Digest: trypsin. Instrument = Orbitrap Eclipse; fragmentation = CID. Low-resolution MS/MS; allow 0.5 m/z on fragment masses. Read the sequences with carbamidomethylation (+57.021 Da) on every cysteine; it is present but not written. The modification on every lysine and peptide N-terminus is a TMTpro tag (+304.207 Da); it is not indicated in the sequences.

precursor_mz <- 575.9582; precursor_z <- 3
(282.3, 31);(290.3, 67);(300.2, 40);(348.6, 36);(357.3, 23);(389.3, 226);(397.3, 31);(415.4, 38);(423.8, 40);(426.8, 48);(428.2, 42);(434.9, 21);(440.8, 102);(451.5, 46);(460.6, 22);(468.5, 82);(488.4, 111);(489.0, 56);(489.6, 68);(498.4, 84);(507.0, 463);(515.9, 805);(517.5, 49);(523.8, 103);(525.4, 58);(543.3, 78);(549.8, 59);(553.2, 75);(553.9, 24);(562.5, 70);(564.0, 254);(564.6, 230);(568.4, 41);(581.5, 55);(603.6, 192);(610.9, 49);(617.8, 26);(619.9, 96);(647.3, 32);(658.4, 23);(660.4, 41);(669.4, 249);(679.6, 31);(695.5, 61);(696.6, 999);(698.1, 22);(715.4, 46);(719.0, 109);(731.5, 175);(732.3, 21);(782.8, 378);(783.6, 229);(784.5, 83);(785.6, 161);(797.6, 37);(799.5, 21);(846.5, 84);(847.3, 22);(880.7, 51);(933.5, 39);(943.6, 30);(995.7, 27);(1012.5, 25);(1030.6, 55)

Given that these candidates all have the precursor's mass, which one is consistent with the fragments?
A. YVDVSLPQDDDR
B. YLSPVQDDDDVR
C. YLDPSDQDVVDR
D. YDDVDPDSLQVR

Option: C; peptide: YLDPSDQDVVDR. Looking at matched b and y ions, we get 2 for A, 3 for B, 15 for C and 3 for D.

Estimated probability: 99%
Peak identities: 290.3 (y2 +DR), 389.3 (y3 +V), 488.4 (y4 +V), 603.6 (y5 +D), 731.5 (y6 +Q), 846.5 (y7 +D), 933.5 (y8 +S), 1030.6 (y9 +P), 515.9 (y9++), 468.5 (b1 +Y), 581.5 (b2 +L), 696.6 (b3 +D), 880.7 (b5 +PS), 995.7 (b6 +D), 498.4 (b6++), 562.5 (b7++ +Q), 619.9 (b8++ +D), 669.4 (b9++ +V), 719.0 (b10++ +V), 507.0 (y9-H2O++), 732.3 (y6 isotope)